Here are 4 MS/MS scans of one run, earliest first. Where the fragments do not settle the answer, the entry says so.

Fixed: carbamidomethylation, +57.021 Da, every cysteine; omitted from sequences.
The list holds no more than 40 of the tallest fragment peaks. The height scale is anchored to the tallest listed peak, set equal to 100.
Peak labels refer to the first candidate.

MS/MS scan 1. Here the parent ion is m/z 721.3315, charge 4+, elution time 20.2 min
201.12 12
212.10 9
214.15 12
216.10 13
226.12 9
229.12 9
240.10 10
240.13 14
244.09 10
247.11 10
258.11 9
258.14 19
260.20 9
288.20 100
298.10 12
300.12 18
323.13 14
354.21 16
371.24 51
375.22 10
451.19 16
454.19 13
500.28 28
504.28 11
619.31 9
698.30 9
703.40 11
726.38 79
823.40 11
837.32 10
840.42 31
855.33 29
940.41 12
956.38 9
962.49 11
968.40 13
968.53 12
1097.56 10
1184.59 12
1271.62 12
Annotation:
| m/z | ion |
|---|---|
| 201.12 | internal-VE-CO |
| 212.10 | internal-NP |
| 229.12 | internal-VE |
| 240.10 | internal-GEA-H2O |
| 240.13 | internal-EK-H2O |
| 258.11 | internal-GEA |
| 258.14 | internal-EK |
| 354.21 | y3-NH3+ |
| 371.24 | y3+ |
| 451.19 | b4+ |
| 500.28 | y4+ |
| 726.38 | y6+ |
| 823.40 | y7-NH3+ |
| 837.32 | b8-H2O+ |
| 840.42 | y7+ |
| 855.33 | b8+ |
| 940.41 | a9+ |
| 968.40 | b9+ |
| 968.53 | y8+ |
| 1097.56 | y9+ |
| 1184.59 | y10+ |
| 1271.62 | y11+ |
Sequence: PSHEMTDGLVEGEAGTSSEKNPEEPVR - fairly confident
Precursor mass error: -2.3 ppm
Source protein: Solute carrier family 12 member 3 (SLC12A3, P55017)
Taxon: Homo sapiens
Neutral mass: 2881.297 Da
Residues the ladder does not order: P1-E4, M5-G8, V10-T16, P22-E23, P25-R27

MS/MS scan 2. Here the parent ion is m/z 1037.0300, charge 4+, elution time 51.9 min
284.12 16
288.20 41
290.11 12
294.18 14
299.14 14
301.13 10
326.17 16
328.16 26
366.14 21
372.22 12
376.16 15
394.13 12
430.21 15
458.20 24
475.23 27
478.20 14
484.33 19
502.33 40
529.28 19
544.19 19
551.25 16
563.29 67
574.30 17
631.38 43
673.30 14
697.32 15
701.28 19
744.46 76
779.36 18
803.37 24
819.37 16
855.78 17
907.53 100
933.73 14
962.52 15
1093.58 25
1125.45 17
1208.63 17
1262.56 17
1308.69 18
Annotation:
| m/z | ion |
|---|---|
| 284.12 | internal-GEP |
| 288.20 | y2+ |
| 301.13 | internal-NW |
| 328.16 | internal-NNV |
| 376.16 | internal-FNN |
| 458.20 | b4-NH3+ |
| 475.23 | b4+ |
| 484.33 | y4-H2O+ |
| 502.33 | y4+ |
| 574.30 | b5+ |
| 631.38 | y5+ |
| 744.46 | y6+ |
| 907.53 | y7+ |
| 1308.69 | y10+ |
Sequence: VFNNVLLQQTQHLDSHGEPTITSLYTNWYLETLLR at M+1 - tentative; or VFNNVLLQ[+0.9840]QTQHLDSHGEPTITSLYTNWYLETLLR - doubtful; or VFNNVLLQQ[+0.9840]TQHLDSHGEPTITSLYTNWYLETLLR - doubtful; or VFNNVLLQQTQ[+0.9840]HLDSHGEPTITSLYTNWYLETLLR - doubtful
Source protein: Nck-associated protein 1 (NCKAP1, Q9Y2A7)
Taxon: Homo sapiens
Neutral mass: 4144.091 Da (M+1 peak)

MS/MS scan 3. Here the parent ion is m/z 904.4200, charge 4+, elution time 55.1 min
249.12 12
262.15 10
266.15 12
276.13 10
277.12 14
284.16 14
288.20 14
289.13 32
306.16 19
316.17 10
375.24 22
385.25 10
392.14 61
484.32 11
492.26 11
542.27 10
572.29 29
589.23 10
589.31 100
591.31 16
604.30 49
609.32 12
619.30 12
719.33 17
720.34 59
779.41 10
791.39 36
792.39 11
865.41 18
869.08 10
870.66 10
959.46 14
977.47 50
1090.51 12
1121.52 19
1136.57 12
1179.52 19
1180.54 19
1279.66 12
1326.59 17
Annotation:
| m/z | ion |
|---|---|
| 249.12 | internal-FE-CO |
| 266.15 | internal-PSV-H2O |
| 277.12 | internal-FE |
| 284.16 | internal-PSV |
| 289.13 | y2-NH3+ |
| 306.16 | y2+ |
| 316.17 | internal-PFA |
| 392.14 | internal-FED |
| 492.26 | y4+ |
| 572.29 | y5-NH3+ |
| 589.31 | y5+ |
| 720.34 | y6+ |
| 791.39 | y7+ |
| 865.41 | b8+ |
| 959.46 | y8-H2O+ |
| 977.47 | y8+ |
| 1179.52 | y10+ |
| 1279.66 | b12+ |
| 1326.59 | y11+ |
Sequence: LTQNDVGHPFAVAVFEDYVWFSDWAMPSVMR - fairly confident
Precursor mass error: -8.0 ppm
Source protein: Pro-epidermal growth factor (EGF, P01133)
Taxon: Homo sapiens
Neutral mass: 3613.651 Da
Residues the ladder does not order: L1-H8, P9-V12, A13-W20, S22-D23, S28-V29, M30-R31

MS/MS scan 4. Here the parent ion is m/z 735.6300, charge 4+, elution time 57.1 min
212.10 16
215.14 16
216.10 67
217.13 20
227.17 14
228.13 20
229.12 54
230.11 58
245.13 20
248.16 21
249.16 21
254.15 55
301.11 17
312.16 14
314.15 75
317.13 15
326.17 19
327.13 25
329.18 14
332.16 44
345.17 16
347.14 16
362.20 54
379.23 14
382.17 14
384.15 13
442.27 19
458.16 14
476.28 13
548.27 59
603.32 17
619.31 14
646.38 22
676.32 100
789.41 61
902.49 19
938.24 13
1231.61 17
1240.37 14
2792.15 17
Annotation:
| m/z | ion |
|---|---|
| 229.12 | b2+ |
| 248.16 | y2+ |
| 301.11 | internal-GEN |
| 312.16 | b3-H2O+ |
| 314.15 | internal-FSP-H2O |
| 329.18 | internal-TQV |
| 332.16 | internal-FSP |
| 345.17 | y3-NH3+ |
| 362.20 | y3+ |
| 442.27 | internal-LTQV |
| 548.27 | y5+ |
| 619.31 | y6+ |
| 676.32 | y7+ |
| 789.41 | y8+ |
| 902.49 | y9+ |
Sequence: VETN[+0.9840]MAFSPFSIASLLTQVLLGAGENTK - tentative; or VETNMAFSPFSIASLLTQ[+0.9840]VLLGAGENTK - doubtful; or VETNMAFSPFSIASLLTQVLLGAGENTK at M+1 - doubtful
Source protein: Plasma protease C1 inhibitor (SERPING1, P05155)
Taxon: Homo sapiens
Neutral mass: 2938.491 Da

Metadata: This one is from Homo sapiens. The study asks whether protein cargo in exosomes stays ubiquitylated, by profiling the proteome and ubiquitylation sites of human urinary exosomes. Exosome proteins were fractionated and analysed as a total proteome. Ubiquitin-remnant peptides were enriched by immunoprecipitation to map ubiquitylation sites and linkage types. Recorded for this sample: material: urinary exosomes. The protease used was trypsin. Fragmentation used: HCD.